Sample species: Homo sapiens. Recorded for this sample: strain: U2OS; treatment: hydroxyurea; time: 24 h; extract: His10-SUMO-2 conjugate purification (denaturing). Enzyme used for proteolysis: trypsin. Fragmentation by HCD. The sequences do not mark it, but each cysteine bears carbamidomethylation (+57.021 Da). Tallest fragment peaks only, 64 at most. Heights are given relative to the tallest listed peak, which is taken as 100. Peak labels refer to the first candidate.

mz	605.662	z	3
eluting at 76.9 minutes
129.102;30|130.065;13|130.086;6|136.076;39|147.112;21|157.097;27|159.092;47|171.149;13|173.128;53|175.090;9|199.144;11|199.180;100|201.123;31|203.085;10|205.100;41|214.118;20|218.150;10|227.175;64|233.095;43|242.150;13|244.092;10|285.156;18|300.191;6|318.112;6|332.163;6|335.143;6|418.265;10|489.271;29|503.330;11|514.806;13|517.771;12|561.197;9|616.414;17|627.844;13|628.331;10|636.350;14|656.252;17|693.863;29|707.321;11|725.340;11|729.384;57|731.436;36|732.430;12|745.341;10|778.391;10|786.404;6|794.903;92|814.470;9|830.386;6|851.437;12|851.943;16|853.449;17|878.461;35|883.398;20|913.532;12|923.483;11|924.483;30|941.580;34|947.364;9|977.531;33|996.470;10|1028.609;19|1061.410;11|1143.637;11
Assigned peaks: 129.102 y1-H2O; 130.086 y1-NH3; 147.112 y1; 173.128 internal TV-CO; 175.090 internal MA-CO; 199.180 a2; 201.123 internal TV; 203.085 internal MA; 227.175 b2; 244.092 internal DQ; 318.112 internal MAD; 503.330 y4; 514.806 y9(2+); 616.414 y5; 627.844 y11-NH3(2+); 636.350 y11(2+); 693.863 y12(2+); 729.384 y13(2+); 731.436 y6; 794.903 y14(2+); 851.437 y15(2+); 851.943 y15(2+) 13C; 941.580 y8; 1028.609 y9; 1143.637 y10
Assignment: LLMADQDSPLDLTVRK, probability 99%
Formula: C78H135N21O26S | Calculated monoisotopic mass: 1813.9608 Da | Explained intensity: 52% | Source protein: Ligand-dependent corepressor (LCOR, Q96JN0) | Protein positions: 56-71 | Order not shown by the fragments: P9-L10, T13-R15